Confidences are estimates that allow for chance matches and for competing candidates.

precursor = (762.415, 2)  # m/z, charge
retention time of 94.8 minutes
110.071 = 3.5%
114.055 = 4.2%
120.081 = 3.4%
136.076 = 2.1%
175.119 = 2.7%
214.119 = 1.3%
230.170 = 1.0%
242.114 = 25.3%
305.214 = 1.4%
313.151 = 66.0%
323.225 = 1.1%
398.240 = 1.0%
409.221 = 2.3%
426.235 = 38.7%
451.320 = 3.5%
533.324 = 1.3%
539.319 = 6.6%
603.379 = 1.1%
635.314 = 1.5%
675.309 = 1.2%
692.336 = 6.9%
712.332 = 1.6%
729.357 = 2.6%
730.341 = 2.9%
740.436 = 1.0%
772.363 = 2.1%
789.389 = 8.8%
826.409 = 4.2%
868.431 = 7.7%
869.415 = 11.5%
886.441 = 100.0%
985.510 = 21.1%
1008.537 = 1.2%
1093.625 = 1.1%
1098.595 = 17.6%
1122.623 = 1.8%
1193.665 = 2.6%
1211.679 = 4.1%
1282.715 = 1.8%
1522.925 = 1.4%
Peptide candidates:
1. [+42.0106]-AQALLVPPGPESFR 99%
Formula: C70H110N18O20 | Share of listed intensity explained: 91% | Protein's organism: Rattus norvegicus | Precursor neutral mass: 1522.815 Da
Labelled peaks:
y1 +R: 175.119
y3 +SF: 409.221
y5 +PE: 635.314
y6 +G: 692.336
y7 +P: 789.389
y8 +P: 886.441
y9 +V: 985.510
y10 +L: 1098.595
y11 +L: 1211.679
y12 +A: 1282.715
b1 +[+42.0106]-A: 114.055
b2 +Q: 242.114
b3 +A: 313.151
b4 +L: 426.235
b5 +L: 539.319
y6-17: 675.309
y7-17: 772.363
y8-18: 868.431
y8-17: 869.415
y11-18: 1193.665
a2: 214.119
a4: 398.240
imm F: 120.081

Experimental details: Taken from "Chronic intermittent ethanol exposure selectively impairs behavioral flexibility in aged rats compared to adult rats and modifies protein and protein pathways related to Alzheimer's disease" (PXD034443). The sample was prepared from Rattus norvegicus. Experimental condition: material: hippocampus; time: young adult (8 weeks old at start); tmt mix: ethanol gavage and water gavage rats; fraction: 20. Proteolysis was carried out with trypsin. Instrument of acquisition: Q Exactive HF.